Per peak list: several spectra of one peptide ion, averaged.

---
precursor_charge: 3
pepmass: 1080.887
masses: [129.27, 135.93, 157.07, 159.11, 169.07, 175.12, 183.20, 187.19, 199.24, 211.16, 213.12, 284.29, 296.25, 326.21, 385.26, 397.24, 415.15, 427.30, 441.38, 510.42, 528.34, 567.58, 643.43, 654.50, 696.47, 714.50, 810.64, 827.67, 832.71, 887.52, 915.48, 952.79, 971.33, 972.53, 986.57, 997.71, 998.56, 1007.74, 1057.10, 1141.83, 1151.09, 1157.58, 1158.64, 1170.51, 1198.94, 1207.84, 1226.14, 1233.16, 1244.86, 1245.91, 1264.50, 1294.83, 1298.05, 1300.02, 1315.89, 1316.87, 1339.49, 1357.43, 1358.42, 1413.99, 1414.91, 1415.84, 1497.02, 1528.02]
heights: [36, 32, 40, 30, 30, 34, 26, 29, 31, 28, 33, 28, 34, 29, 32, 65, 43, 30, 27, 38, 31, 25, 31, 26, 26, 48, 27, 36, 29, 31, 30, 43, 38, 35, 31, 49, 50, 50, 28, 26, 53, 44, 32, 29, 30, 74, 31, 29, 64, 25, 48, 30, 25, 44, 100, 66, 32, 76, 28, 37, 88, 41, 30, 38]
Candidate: SPETLDAILATDGYEHLVASC(+57.02)PSVLAELLR 0.99
Monoisotopic mass: 3239.6384 Da | Bond coverage: 13 of 29
Labelled peaks:
y1	175.12
y9	997.71
y10	1157.58
y11	1244.86
y12	1315.89
y13	1414.91
y14	1528.02
y18++	1007.74
y21++	1151.09
y22++	1207.84
y24++	1300.02
y25++	1357.43
y26++	1413.99
b4	415.15
b5	528.34
b6	643.43
b8	827.67
b3-H2O	296.25
b5-H2O	510.42
b7-H2O or y6-H2O	696.47
y6 or b7	714.50
y23++ or b24++	1264.50
immonium Y	135.93
y10 isotope	1158.64
y11 isotope	1245.91
y12 isotope	1316.87
y13 isotope	1415.84

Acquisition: Material from Zea mays was analysed. These are HCD spectra. Fragment masses are of low resolution, good to about 0.5 m/z.